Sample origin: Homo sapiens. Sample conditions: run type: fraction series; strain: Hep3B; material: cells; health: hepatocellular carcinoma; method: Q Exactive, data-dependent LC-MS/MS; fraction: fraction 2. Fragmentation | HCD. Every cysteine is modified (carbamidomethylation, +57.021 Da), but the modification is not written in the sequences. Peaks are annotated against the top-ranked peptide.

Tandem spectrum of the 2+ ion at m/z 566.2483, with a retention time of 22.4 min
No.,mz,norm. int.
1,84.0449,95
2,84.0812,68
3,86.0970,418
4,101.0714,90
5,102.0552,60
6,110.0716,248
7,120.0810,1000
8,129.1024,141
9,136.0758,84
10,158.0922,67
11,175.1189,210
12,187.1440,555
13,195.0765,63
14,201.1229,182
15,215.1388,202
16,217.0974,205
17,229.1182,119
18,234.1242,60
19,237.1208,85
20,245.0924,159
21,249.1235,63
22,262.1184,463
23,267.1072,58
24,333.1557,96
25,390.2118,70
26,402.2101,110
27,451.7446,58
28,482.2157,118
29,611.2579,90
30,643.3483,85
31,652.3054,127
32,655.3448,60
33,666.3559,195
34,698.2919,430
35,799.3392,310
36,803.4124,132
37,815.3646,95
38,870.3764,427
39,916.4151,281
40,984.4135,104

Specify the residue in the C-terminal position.
R = arginine.

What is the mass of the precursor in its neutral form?
Evaluating 2 × (m/z − 1.00728) gives 1130.482 Da.

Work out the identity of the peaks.
imm(E-H2O) (84.04) | imm(E) (102.06) | imm(F) (120.08) | y1-NH3 (158.09) | y1 (175.12) | a2 (234.12) | b2-NH3 (245.09) | b2 (262.12) | b3 (333.16) | y3 (482.22) | y4 (611.26) | y5 (698.29) | y6 (799.34) | y7 (870.38) | y8 (984.41)

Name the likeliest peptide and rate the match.
FNATSEFCR
Confidence in the match: 99%
Next best: n/a

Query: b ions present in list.
b2 and b3.